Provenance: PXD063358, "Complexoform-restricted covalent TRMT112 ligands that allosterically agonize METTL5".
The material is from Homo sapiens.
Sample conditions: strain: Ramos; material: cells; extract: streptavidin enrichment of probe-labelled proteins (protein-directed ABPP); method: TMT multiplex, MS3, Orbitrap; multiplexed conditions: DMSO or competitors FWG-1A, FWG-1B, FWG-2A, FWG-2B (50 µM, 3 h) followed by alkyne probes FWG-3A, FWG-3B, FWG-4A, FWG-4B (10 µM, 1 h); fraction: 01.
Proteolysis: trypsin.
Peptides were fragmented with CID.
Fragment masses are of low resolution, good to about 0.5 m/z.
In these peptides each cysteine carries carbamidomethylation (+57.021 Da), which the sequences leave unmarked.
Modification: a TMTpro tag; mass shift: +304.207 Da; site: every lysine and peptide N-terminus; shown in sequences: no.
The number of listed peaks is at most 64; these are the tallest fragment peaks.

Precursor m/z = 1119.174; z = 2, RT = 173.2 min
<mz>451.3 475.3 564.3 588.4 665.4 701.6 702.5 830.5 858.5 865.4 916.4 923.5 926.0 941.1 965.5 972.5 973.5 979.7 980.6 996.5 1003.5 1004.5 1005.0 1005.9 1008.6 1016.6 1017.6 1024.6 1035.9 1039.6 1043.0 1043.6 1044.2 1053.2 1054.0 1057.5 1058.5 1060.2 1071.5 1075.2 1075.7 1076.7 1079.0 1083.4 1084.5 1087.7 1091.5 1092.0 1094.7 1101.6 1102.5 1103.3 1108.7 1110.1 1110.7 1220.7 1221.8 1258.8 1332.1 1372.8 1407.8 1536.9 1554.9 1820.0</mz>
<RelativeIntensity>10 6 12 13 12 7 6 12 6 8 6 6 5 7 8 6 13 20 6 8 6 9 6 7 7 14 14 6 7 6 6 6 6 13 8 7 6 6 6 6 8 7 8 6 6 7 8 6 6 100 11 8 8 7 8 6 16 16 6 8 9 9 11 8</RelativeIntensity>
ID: LGLIEWLENTVTLK, probability 0.99
Calculated mass: 2236.3328 Da
Matched intensity: 34%
Bonds covered: 12 of 13
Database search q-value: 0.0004
Protein: DNA-dependent protein kinase catalytic subunit (PRKDC, P78527)
Protein's organism: Homo sapiens
Neutral mass: 2236.333 Da
Residues whose order the peaks leave open: T10-V11
Matched peaks:
- 979.7: y6
- 1258.8: b8
- 1221.8: y8
- 1016.6: b6
- 588.4: b3
- 665.4: y3
- 830.5: b5
- 564.3: y2
- 1554.9: b11-H2O
- 451.3: y1
- 1536.9: y10
- 1407.8: y9
- 1372.8: b9
- 865.4: y5
- 1108.7: y7
- 1820.0: y13
- 701.6: b4
- 1110.1: precursor-H2O(2+)
- 475.3: b2
- 980.6: y6 M+1